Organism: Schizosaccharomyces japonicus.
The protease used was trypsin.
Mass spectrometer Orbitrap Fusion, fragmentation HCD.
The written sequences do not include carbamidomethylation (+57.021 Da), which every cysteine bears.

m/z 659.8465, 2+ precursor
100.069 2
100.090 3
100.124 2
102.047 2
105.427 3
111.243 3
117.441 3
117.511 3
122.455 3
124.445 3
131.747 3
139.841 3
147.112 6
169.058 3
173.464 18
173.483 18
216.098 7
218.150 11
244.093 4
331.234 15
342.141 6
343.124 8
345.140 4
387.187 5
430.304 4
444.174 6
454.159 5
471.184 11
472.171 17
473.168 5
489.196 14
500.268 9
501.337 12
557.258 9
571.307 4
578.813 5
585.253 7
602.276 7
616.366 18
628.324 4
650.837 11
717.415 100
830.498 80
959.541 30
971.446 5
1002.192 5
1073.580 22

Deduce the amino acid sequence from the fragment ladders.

The precursor at m/z 659.8465, charge 2+, has a neutral mass of 1317.678 Da.

y ions in order from the C-terminus, measured from water plus a proton (19.018):
y1 147.112: +128.094 = K
y2 218.150: +71.038 = A
y3 331.234: +113.084 = L/I
y4 430.304: +99.070 = V
y5 501.337: +71.033 = A
y6 616.366: +115.029 = D
y7 717.415: +101.049 = T
y8 830.498: +113.083 = L/I
y9 959.541: +129.043 = E
y10 1073.580: +114.039 = N
What remains between the final y ion and the whole peptide (MH+)? 245.11 = an unresolved gap

Starting from a proton (1.007), the b series reads from the N-terminus:
b 489.196: +488.189 = an unresolved gap
b 602.276: +113.080 = L/I

So far the sequence reads [245.11 Da]NELTDAVLAK, with masses in place of the unread parts. L is written for L/I.

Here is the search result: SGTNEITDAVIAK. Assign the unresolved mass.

245.11: SGT, 245.101 by calculation
Calculated mass 1317.678 Da; observed 1317.678 Da.

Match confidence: 0.99
Peak labels: y7 (717.415), y8 (830.498), y9 (959.541), y10 (1073.580), y6 (616.366), b5-NH3 (472.171), y3 (331.234), b5 (489.196), y5 (501.337), parent-H2O 2+ (650.837), b5-H2O (471.184), y2 (218.150), b4-NH3 (343.124), b6 (602.276), int. TN (216.098), b6-NH3 (585.253), b4-H2O (342.141), y1 (147.112), int. TDAV (387.187), y11-H2O 2+ (578.813), int. TNE (345.140), y4 (430.304), int. NE (244.093)